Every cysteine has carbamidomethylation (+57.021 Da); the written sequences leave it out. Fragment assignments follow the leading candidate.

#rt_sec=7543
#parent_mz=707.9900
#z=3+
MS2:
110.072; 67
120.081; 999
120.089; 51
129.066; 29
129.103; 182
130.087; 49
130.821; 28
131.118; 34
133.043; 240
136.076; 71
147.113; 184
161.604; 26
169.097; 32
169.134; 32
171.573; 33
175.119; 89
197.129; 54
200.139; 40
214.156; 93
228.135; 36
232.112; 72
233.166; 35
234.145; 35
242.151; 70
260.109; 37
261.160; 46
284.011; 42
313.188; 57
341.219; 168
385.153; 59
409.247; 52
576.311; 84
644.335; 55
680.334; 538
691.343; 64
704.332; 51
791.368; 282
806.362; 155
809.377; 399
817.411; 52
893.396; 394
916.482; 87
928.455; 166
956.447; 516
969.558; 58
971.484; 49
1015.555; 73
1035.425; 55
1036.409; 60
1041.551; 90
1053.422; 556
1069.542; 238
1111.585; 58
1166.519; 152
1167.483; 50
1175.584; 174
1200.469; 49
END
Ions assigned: [(147.113, "y1"), (234.145, "y2"), (576.311, "y5"), (691.343, "y6"), (806.362, "y7"), (893.396, "y8"), (1053.422, "y9"), (1166.519, "y10"), (809.377, "b7"), (956.447, "b8"), (1069.542, "b9"), (129.103, "y1-H2O"), (130.087, "y1-NH3"), (1035.425, "y9-H2O"), (1036.409, "y9-NH3"), (704.332, "b6-H2O"), (791.368, "b7-H2O"), (928.455, "a8"), (233.166, "FL-CO internal"), (261.160, "FL internal"), (120.081, "imm(F)"), (133.043, "imm(C(cam))"), (136.076, "imm(Y)")]
Best hit: RDYLSSSFLCSDDDRASK
Chance of being right: 99%
Modifications: only the fixed ones
Elemental formula: C87H136N26O34S
Theoretical neutral mass: 2120.9433 Da
Explained intensity: 66%
Protein match: Serine/threonine-protein kinase greatwall (MASTL, Q96GX5)
Protein positions: 546-563
Stretches of unproven order: R1-S7, D14-A16

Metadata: Organism(s): Homo sapiens. Method study testing whether an ultra-tolerant (±500 Da) Sequest database search can assign the many unmatched MS/MS spectra in shotgun proteomics as peptides carrying known or unknown modifications. A deep HEK293T cell proteome dataset, fractionated into 12 fractions each acquired twice, served as test data. Peptides were produced with trypsin as the protease. Fragmented using HCD.